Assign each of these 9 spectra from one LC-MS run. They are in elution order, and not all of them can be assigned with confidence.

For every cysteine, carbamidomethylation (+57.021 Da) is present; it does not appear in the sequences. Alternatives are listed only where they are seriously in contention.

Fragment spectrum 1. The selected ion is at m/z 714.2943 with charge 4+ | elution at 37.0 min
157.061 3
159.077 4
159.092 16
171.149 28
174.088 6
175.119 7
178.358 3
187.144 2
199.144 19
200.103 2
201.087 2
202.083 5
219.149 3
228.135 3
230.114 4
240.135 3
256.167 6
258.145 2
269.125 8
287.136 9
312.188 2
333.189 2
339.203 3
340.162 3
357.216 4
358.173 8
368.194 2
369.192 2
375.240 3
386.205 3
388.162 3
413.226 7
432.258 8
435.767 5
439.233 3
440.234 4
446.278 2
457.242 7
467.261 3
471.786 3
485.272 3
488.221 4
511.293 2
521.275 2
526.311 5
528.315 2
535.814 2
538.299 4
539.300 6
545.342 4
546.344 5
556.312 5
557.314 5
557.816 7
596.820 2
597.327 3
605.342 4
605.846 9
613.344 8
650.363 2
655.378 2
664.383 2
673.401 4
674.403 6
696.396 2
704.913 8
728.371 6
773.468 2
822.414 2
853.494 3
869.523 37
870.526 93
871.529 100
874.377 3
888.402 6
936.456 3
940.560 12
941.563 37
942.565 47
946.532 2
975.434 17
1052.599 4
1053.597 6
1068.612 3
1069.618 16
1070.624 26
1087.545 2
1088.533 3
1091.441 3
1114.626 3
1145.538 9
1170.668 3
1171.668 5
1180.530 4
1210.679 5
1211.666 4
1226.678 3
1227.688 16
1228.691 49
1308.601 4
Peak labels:
175.12,y(1)
413.23,y(3)
526.31,y(4)
613.34,y(5)
728.37,y(6)
888.40,y(7)
975.43,y(8)
488.22,y(8)++
1145.54,y(10)
1308.60,y(11)
202.08,b(2)
388.16,b(3)
174.09,a(2)
159.09,imm. W
Assignment: NSWTGQDCCHNWYGISCDSLTHR
Estimated probability: 90%
Alternative assignments: -
Precursor error: +1.4 ppm
Intensity explained: 12%
Bond coverage: 11 of 22
Peptide ends: one end was not made by the enzyme

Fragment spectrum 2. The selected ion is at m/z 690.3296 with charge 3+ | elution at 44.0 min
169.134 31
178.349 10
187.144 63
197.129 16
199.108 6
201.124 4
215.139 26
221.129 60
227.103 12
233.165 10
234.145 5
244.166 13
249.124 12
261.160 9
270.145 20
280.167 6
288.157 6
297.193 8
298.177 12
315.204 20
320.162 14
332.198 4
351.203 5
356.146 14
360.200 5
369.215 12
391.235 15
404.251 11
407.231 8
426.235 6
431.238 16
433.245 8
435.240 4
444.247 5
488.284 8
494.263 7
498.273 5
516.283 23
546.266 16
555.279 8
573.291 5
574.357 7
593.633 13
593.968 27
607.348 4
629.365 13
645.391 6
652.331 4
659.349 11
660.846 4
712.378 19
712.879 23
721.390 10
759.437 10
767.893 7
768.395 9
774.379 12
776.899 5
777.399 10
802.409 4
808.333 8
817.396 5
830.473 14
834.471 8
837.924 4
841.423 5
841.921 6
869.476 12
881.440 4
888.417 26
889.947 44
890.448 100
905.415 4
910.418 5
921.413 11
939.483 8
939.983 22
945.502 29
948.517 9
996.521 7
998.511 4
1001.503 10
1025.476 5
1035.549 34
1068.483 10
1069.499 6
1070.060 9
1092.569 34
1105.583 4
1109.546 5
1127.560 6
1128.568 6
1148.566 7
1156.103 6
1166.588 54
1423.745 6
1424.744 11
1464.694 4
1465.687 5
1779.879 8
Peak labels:
360.20,y(4)
431.24,y(5)
546.27,y(6)
659.35,y(7)
774.38,y(8)
888.42,y(9)
1001.50,y(10)
1148.57,y(11)
808.33,b(6)
921.41,b(7)
1068.48,b(8)
910.42,b(16)-H2O++
Assignment: K(carb)GKMCCLFINDLDAGAGR
Estimated probability: 30%
Alternative assignments: KGK(carb)MCCLFINDLDAGAGR - 5%; another sequence or form - 65%

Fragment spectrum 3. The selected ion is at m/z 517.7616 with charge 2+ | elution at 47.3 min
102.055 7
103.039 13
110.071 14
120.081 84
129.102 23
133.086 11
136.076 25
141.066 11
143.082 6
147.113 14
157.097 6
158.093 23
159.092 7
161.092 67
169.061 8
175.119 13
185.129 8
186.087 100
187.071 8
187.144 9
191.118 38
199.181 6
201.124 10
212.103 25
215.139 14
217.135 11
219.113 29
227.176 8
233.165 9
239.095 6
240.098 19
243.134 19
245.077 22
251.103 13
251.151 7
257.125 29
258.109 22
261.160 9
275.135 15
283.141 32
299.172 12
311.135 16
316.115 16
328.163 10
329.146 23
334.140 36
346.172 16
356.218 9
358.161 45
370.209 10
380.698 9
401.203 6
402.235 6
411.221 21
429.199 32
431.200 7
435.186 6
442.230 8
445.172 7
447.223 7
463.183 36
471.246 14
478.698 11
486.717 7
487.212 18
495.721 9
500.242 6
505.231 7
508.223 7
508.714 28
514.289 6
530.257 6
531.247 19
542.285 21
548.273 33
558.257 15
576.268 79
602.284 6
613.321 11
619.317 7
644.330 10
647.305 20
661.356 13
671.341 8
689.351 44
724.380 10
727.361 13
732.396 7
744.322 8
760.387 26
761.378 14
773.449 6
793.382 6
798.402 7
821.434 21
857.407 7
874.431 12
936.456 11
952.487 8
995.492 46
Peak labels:
161.09,y(2)
275.14,y(3)
346.17,y(4)
219.11,b(2)
334.14,b(3)
463.18,b(4)
576.27,b(5)
689.35,b(6)
760.39,b(7)
874.43,b(8)
143.08,y(2)-H2O
257.13,y(3)-H2O
258.11,y(3)-NH3
328.16,y(4)-H2O
329.15,y(4)-NH3
442.23,y(5)-NH3
798.40,y(8)-H2O
445.17,b(4)-H2O
558.26,b(5)-H2O
671.34,b(6)-H2O
857.41,b(8)-NH3
191.12,a(2)
435.19,a(4)
548.27,a(5)
661.36,a(6)
732.40,a(7)
299.17,int(IAN)
316.12,int(ADE)
356.22,int(ELI)
358.16,int(DEL)
370.21,int(IANA)
429.20,int(ADEL)
471.25,int(DELI)
102.06,imm. E
120.08,imm. F
Assignment: FADELIANAA
Estimated probability: 99%
Alternative assignments: -
Precursor error: +0.6 ppm
Intensity explained: 47%
Bond coverage: 7 of 9
Peptide ends: one end was not made by the enzyme

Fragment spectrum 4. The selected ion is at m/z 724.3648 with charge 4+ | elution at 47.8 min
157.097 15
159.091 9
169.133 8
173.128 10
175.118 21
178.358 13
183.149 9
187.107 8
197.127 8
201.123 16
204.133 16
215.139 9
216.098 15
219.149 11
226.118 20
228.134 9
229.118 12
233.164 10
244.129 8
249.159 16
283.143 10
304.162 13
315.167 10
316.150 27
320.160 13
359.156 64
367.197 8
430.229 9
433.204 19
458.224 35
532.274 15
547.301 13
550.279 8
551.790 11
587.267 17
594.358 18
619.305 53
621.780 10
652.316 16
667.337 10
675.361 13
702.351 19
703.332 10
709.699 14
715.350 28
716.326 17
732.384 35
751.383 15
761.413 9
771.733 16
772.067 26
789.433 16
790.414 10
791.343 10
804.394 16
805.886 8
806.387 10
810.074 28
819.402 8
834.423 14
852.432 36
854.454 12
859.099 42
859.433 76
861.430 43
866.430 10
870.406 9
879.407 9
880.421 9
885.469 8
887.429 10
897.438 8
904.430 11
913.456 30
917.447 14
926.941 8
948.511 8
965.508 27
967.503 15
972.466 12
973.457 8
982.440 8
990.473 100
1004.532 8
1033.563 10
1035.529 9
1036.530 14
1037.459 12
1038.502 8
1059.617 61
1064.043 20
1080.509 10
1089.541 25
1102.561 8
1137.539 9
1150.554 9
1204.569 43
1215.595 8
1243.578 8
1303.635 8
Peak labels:
175.12,y(1)
652.32,y(5)
751.38,y(6)
852.43,y(7)
965.51,y(8)
551.79,y(9)++
885.47,y(15)++
1035.53,y(17)++
1064.04,y(18)++
709.70,y(18)+++
771.73,y(20)+++
810.07,y(21)+++
859.10,y(22)+++
913.46,y(23)+++
157.10,b(1)
320.16,b(2)
715.35,b(18)+++
834.42,y(7)-H2O
226.12,int(SVG-H2O)
244.13,int(SVG)
315.17,int(TVN)
359.16,int(DSVG)
772.07,y(20)+++ 13C
859.43,y(22)+++ 13C
Assignment: (carb)-LYFDSVGHYSRPDVLHLTVNEHPR
Estimated probability: 80%
Alternative assignments: another sequence or form - 20%

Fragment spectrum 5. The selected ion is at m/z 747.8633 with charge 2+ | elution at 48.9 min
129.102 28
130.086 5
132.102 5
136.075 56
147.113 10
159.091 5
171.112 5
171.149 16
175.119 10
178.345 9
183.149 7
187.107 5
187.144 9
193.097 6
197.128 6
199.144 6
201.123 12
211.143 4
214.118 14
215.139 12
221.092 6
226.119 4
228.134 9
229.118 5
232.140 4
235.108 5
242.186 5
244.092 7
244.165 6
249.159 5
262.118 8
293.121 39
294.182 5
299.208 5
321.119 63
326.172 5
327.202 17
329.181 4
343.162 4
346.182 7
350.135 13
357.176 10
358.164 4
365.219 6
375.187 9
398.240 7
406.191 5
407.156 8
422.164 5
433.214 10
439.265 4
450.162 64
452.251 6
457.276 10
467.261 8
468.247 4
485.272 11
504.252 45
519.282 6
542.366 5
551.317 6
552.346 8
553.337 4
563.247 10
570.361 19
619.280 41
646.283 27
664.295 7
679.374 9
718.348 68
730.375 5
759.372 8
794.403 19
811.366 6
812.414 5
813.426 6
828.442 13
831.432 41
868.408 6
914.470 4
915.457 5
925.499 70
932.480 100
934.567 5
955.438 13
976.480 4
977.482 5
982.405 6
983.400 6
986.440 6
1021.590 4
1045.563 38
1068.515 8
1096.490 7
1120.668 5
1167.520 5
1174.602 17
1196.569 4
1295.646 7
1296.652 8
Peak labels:
175.12,y(1)
232.14,y(2)
346.18,y(3)
433.21,y(4)
504.25,y(5)
619.28,y(6)
718.35,y(7)
831.43,y(8)
932.48,y(9)
1045.56,y(10)
1174.60,y(11)
321.12,b(3)
450.16,b(4)
563.25,b(5)
664.30,b(6)
813.43,y(8)-H2O
914.47,y(9)-H2O
915.46,y(9)-NH3
646.28,b(6)-H2O
759.37,b(7)-H2O
293.12,a(3)
422.16,a(4)
187.14,int(IT-CO)
193.10,int(GY-CO)
197.13,int(IT-H2O)
215.14,int(IT)
221.09,int(GY)
350.14,int(GYE)
136.08,imm. Y
Assignment: (carb)-GGYEITIVDASNGR
Estimated probability: 85%
Alternative assignments: another sequence or form - 15%
Precursor error: +0.7 ppm
Intensity explained: 55%
Bond coverage: 11 of 13

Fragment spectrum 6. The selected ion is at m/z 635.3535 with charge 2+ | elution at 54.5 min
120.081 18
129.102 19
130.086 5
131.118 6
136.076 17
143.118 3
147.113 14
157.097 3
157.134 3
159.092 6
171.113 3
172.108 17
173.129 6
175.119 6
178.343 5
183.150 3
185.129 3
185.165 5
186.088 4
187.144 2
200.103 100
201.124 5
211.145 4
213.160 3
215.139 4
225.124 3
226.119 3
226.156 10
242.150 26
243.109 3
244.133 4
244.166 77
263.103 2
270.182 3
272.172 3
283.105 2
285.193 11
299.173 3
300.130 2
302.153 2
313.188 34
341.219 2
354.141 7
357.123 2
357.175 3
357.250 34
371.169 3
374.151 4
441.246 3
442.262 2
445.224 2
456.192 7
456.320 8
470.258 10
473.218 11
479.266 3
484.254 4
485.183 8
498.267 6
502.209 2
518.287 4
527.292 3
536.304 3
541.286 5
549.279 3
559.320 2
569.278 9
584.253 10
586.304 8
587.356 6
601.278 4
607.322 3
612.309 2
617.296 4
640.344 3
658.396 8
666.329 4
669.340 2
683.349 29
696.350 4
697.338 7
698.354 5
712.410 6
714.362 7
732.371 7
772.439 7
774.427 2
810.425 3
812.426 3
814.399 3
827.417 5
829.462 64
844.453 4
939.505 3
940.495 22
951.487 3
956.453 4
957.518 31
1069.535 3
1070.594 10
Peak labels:
147.11,y(1)
244.17,y(2)
357.25,y(3)
456.32,y(4)
587.36,y(5)
658.40,y(6)
772.44,y(7)
829.46,y(8)
957.52,y(9)
479.27,y(9)++
1070.59,y(10)
200.10,b(2)
313.19,b(3)
441.25,b(4)
498.27,b(5)
612.31,b(6)
683.35,b(7)
129.10,y(1)-H2O
130.09,y(1)-NH3
226.16,y(2)-H2O
940.50,y(9)-NH3
527.29,y(10)-NH3++
172.11,a(2)
285.19,a(3)
183.15,int(LP-CO)
185.17,int(VL-CO)
186.09,int(QG)
211.15,int(LP)
213.16,int(VL)
242.15,int(LQ)
243.11,int(GNA)
299.17,int(LQG)
300.13,int(QGN)
302.15,int(AMV)
341.22,int(VLQ)
371.17,int(QGNA)
374.15,int(GNAM)
Assignment: (carb)-GVLQGNAMVLPK
Estimated probability: 90%
Alternative assignments: -
Precursor error: +1.1 ppm
Intensity explained: 66%
Bond coverage: 10 of 11

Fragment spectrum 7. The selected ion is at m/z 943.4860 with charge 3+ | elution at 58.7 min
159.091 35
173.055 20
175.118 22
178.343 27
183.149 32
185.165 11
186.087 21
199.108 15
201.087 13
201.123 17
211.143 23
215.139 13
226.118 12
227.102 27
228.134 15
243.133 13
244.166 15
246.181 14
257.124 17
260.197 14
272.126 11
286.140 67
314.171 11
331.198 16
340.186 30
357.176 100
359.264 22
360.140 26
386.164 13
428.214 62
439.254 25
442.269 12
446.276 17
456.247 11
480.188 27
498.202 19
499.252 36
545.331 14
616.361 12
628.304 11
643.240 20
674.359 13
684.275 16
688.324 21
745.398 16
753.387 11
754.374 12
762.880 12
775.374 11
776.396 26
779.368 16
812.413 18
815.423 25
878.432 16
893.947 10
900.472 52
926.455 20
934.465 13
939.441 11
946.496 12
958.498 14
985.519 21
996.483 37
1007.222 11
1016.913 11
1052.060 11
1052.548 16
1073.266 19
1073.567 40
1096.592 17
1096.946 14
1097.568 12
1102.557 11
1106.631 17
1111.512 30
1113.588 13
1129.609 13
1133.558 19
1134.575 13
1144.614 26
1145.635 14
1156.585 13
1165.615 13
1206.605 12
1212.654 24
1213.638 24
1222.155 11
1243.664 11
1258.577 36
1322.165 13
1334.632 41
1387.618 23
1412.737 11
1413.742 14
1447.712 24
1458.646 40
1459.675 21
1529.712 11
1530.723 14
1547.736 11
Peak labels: -
Assignment: unknown

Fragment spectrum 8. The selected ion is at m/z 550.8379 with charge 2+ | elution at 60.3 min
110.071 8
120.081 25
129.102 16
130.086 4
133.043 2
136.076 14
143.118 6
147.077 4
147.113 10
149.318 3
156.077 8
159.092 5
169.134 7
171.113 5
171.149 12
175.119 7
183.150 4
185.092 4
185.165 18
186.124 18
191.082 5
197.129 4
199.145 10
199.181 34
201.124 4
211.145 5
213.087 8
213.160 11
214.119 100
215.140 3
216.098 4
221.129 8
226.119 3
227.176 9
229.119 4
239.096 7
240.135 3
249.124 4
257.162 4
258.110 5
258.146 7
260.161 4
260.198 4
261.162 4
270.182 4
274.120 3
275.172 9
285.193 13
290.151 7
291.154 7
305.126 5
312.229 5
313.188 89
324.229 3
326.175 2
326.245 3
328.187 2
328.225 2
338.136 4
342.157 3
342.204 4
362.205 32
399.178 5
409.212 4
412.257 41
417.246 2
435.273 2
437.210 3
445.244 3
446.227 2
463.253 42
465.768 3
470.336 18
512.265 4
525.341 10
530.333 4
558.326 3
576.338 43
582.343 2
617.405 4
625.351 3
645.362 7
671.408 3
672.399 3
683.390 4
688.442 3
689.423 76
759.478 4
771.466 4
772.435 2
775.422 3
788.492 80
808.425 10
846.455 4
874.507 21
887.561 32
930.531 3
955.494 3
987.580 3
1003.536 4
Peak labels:
147.11,y(1)
275.17,y(2)
362.21,y(3)
463.25,y(4)
576.34,y(5)
689.42,y(6)
788.49,y(7)
887.56,y(8)
214.12,b(2)
313.19,b(3)
412.26,b(4)
525.34,b(5)
129.10,y(1)-H2O
130.09,y(1)-NH3
257.16,y(2)-H2O
258.15,y(2)-NH3
445.24,y(4)-H2O
446.23,y(4)-NH3
558.33,y(5)-H2O
671.41,y(6)-H2O
672.40,y(6)-NH3
771.47,y(7)-NH3
186.12,a(2)
285.19,a(3)
171.15,int(VV-CO)
185.17,int(IV-CO)
197.13,int(IT-H2O)
199.15,int(VV)
199.18,int(LI-CO)
213.16,int(IV)
215.14,int(IT)
216.10,int(SQ)
227.18,int(LI)
312.23,int(IVV)
326.25,int(VLI)
328.23,int(LIT)
Assignment: (carb)-GIVVLITSQK
Estimated probability: 90%
Alternative assignments: -
Precursor error: +1.0 ppm
Intensity explained: 69%
Bond coverage: 8 of 9

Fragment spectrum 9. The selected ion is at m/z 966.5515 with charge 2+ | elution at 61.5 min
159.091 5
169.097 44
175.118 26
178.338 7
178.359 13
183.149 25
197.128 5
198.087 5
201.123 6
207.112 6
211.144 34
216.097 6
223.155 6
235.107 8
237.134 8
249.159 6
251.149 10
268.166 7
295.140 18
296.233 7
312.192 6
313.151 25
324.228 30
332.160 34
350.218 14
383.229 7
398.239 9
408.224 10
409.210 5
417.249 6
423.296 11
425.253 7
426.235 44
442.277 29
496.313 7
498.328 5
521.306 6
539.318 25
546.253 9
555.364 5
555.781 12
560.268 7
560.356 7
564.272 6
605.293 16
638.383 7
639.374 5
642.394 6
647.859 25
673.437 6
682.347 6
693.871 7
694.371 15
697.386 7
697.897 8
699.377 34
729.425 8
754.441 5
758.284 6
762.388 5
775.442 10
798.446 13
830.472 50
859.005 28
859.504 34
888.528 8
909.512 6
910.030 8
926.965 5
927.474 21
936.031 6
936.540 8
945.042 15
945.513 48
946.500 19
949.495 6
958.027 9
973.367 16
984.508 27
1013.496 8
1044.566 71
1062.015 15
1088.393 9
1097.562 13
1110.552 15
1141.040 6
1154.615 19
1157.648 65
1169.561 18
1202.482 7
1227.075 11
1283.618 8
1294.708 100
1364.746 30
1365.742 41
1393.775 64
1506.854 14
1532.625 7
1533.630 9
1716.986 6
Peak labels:
175.12,y(1)
442.28,y(4)
555.36,y(5)
642.39,y(6)
729.43,y(7)
830.47,y(8)
1044.57,y(10)
1157.65,y(11)
1294.71,y(12)
647.86,y(12)++
1393.78,y(13)
697.39,y(13)++
1506.85,y(14)
1716.99,y(16)
859.01,y(16)++
216.10,b(2)
313.15,b(3)
426.24,b(4)
539.32,b(5)
638.38,b(6)
775.44,b(7)
888.53,b(8)
425.25,y(4)-NH3
198.09,b(2)-H2O
295.14,b(3)-H2O
408.22,b(4)-H2O
521.31,b(5)-H2O
398.24,a(4)
958.03,p-NH3++
183.15,int(PL-CO)
201.12,int(SL)
211.14,int(PL)
223.16,int(HL-CO)
237.13,int(VH)
251.15,int(HL)
268.17,int(PLG)
312.19,int(TPL)
324.23,int(PLI)
350.22,int(IVH)
423.30,int(PLIV)
560.36,int(PLIVH)
673.44,int(PLIVHL)
859.50,y(16)++ 13C
Assignment: (carb)-ATPLIVHLVDTSSLPLGR
Estimated probability: 85%
Alternative assignments: another sequence or form - 15%
Precursor error: +2.3 ppm
Intensity explained: 55%
Bond coverage: 13 of 17

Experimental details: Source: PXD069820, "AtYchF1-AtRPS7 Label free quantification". Sample organism: Arabidopsis thaliana. Total protein from 11-day-old whole seedlings, chloroform-methanol precipitation, urea lysis, DTT/iodoacetamide, overnight tryptic digestion, C18 desalting; label-free LC-MS/MS on an Orbitrap Fusion Lumos. The sample: material: whole seedlings; time: 11 days old. Peptides were produced with trypsin as the protease. Spectra were acquired by HCD fragmentation; the instrument was Orbitrap Fusion Lumos.